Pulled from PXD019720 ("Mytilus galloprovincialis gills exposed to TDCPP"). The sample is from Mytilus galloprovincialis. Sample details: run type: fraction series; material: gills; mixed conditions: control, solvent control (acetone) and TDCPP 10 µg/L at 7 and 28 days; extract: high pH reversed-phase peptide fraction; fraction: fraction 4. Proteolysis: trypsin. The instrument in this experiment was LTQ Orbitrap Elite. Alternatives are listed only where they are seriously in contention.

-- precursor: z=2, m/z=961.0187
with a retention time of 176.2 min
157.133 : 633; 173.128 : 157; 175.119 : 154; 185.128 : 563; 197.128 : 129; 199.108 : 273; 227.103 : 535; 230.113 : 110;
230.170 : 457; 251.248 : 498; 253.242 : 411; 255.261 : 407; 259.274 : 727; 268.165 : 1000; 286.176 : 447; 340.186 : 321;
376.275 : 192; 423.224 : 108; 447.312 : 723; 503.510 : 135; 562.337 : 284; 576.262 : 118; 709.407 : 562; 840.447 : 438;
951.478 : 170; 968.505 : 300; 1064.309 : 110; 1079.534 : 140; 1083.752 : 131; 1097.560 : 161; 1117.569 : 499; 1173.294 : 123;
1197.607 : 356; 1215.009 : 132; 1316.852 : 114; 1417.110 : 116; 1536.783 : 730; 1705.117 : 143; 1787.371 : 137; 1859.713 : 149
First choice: ALTVPELTQQMFDAK[+229.1629] (0.99)
Modifications: a TMT 6/10/11-plex tag on K15
Precursor error: -0.0 ppm
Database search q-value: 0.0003
Observed mass: 1920.023 Da
Labelled peaks:
157.133 : 633 [a2]; 173.128 : 157 [none]; 175.119 : 154 [none]; 185.128 : 563 [b2]; 197.128 : 129 [int(VP)]; 199.108 : 273 [int(PE-CO)]; 227.103 : 535 [int(PE)]; 230.113 : 110 [int(TQ)];
230.170 : 457 [intact tag]; 251.248 : 498 [none]; 253.242 : 411 [none]; 255.261 : 407 [none]; 259.274 : 727 [none]; 268.165 : 1000 [b3-H2O]; 286.176 : 447 [b3]; 340.186 : 321 [int(PEL)];
376.275 : 192 [y1]; 423.224 : 108 [none]; 447.312 : 723 [y2]; 503.510 : 135 [none]; 562.337 : 284 [y3]; 576.262 : 118 [none]; 709.407 : 562 [y4]; 840.447 : 438 [y5];
951.478 : 170 [y6-NH3]; 968.505 : 300 [y6]; 1064.309 : 110 [none]; 1079.534 : 140 [y7-NH3]; 1083.752 : 131 [none]; 1097.560 : 161 [none]; 1117.569 : 499 [none]; 1173.294 : 123 [none];
1197.607 : 356 [y8]; 1215.009 : 132 [none]; 1316.852 : 114 [none]; 1417.110 : 116 [none]; 1536.783 : 730 [y11]; 1705.117 : 143 [none]; 1787.371 : 137 [none]; 1859.713 : 149 [none]